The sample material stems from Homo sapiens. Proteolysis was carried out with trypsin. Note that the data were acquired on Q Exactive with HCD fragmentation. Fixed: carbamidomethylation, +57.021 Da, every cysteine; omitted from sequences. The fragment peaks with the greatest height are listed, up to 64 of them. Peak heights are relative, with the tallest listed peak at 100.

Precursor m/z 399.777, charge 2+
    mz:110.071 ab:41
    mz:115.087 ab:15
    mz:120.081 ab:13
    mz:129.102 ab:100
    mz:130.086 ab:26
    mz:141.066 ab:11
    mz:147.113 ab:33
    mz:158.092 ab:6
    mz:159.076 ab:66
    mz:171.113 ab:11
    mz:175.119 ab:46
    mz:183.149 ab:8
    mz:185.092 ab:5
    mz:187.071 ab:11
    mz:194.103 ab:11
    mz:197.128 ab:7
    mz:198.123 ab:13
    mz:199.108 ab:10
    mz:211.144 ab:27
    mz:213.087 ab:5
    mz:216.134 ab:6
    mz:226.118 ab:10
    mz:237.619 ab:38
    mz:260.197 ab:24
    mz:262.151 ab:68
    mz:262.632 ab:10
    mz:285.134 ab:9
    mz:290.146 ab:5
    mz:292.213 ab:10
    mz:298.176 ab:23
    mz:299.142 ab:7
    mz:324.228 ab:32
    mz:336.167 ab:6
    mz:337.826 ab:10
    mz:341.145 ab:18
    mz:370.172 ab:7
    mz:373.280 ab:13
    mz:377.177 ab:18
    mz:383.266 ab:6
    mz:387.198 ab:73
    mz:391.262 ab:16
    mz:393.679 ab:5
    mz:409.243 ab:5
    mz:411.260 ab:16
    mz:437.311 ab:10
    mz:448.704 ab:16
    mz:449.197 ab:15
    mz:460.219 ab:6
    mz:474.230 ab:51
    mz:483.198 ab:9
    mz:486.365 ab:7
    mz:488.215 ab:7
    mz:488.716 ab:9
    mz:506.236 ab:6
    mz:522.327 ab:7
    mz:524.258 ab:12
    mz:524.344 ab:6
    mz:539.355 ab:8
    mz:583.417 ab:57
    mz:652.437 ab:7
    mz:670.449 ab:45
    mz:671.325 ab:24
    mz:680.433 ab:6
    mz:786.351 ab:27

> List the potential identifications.
1) KSPLILK - 0.99

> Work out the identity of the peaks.
147.113: y1; 260.197: y2; 373.280: y3; 486.365: y4; 583.417: y5; 292.213: y5++; 670.449: y6; 216.134: b2; 539.355: b5; 652.437: b6; 129.102: y1-H2O; 130.086: y1-NH3; 198.123: b2-H2O; 199.108: b2-NH3; 409.243: b4-NH3; 522.327: b5-NH3; 391.262: parent-NH3++; 298.176: internal SPL; 324.228: internal PLI; 411.260: internal SPLI; 437.311: internal PLIL
Another precursor seems to contribute: DAPQDFHPDR, 3+, precursor 399.85. Ions: 175.119: y1; 187.071: b2; 290.146: y2; 387.198: y3; 524.258: y4; 671.325: y5; 786.351: y6